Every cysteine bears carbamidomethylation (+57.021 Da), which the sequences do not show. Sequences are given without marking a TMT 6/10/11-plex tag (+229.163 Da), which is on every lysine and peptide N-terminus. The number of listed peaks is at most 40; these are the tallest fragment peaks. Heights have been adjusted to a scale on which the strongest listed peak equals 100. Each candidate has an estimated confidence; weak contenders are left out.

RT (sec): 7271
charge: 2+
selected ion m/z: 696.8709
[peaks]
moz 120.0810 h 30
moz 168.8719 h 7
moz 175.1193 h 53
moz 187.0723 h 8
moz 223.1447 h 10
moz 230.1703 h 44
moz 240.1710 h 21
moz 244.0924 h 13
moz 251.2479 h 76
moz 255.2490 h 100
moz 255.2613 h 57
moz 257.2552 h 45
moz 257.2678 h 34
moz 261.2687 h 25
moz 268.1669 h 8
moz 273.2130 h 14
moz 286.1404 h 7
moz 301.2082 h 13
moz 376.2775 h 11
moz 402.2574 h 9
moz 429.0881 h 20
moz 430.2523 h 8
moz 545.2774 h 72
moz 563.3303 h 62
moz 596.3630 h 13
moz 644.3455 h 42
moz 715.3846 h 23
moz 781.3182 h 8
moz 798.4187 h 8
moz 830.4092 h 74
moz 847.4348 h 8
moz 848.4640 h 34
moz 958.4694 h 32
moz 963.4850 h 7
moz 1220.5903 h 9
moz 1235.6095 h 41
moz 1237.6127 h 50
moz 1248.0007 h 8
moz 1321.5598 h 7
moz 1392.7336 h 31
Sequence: AEDVADQFLR (confidence 99%)
Modified residues: only the fixed ones | Chemical formula: C58[13C]4H98N15[15N]O20 | Bond coverage: 8 of 9 | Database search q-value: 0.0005 | From protein: Surfeit locus protein 4 (A0A3Q2EBB8) | Observed mass: 1391.727 Da
What each peak is: 120.08 imm F; 175.12 y1; 187.07 internal-AD; 230.17 cleaved tag; 244.09 internal-DQ; 273.21 a1; 286.14 internal-DVA; 301.21 b1; 402.26 a2; 430.25 b2; 545.28 b3; 563.33 y4; 644.35 b4; 715.38 b5; 830.41 b6; 848.46 y7; 958.47 b7; 963.49 y8; 1392.73 prec

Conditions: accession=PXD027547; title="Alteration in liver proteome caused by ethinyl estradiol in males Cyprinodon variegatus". Sample species: Cyprinodon variegatus. The sample: run type: fraction series; material: liver; sex: male; TMT mix: 5 ethinyl estradiol 100 ng/L pools and 5 solvent control (DMSO) pools; time: 7 days exposure. Enzyme: trypsin. Mass spectrometer: LTQ Orbitrap Elite.